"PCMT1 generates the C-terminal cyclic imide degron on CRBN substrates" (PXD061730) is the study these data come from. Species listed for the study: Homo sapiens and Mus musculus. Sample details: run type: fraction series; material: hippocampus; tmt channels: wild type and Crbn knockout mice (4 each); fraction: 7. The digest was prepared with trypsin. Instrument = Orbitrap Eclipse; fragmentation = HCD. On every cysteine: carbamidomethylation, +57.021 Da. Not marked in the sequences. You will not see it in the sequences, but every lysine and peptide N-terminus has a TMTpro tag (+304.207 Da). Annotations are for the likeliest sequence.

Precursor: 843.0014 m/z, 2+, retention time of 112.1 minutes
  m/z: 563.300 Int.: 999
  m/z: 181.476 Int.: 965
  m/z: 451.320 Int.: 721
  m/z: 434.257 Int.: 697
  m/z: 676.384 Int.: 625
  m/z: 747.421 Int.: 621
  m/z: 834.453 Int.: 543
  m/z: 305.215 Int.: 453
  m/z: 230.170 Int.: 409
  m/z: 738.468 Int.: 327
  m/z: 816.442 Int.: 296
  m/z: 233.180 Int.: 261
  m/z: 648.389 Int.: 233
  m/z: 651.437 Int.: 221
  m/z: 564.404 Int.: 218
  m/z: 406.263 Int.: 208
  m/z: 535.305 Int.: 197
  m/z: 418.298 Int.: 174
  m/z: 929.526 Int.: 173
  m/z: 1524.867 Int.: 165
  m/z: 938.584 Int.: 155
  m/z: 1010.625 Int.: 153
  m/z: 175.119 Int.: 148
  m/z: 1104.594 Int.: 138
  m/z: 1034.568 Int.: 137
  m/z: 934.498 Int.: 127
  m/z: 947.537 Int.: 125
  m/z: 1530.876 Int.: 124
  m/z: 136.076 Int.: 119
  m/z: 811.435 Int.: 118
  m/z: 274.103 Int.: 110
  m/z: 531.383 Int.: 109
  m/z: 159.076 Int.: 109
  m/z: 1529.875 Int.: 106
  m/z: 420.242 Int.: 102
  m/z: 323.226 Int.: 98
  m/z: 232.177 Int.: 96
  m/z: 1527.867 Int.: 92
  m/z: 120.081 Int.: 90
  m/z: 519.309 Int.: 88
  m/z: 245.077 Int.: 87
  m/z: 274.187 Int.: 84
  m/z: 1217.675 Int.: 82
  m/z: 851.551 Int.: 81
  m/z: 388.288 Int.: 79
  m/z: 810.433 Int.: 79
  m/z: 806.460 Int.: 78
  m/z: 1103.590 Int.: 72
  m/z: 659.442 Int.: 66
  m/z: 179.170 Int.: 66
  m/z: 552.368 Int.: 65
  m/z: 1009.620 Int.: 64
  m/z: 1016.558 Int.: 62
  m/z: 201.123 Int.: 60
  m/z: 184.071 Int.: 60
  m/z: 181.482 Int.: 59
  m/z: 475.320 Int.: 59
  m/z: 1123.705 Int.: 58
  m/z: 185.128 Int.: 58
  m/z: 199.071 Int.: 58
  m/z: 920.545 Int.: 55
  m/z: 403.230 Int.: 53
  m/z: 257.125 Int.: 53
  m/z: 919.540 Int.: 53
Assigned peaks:
y1	451.32
y2	564.40
y3	651.44
y4	738.47
y5	851.55
y6	938.58
y7	1009.62
b1	434.26
b2	563.30
b3	676.38
b4	747.42
b5	834.45
b6	947.54
b7	1034.57
b5-H2O	816.44
b6-H2O	929.53
b7-H2O	1016.56
b8-H2O	1103.59
a1	406.26
a2	535.31
a3	648.39
a5	806.46
a6	919.54
int(AS)	159.08
int(IA)	185.13
int(SI)	201.12
tag ion	305.22
a6 13C	920.55
Peptide candidates:
1) EEIASISSLK (99%)
Modified residues: only the fixed ones; Matched intensity: 61%; Bonds covered: 9 of 9; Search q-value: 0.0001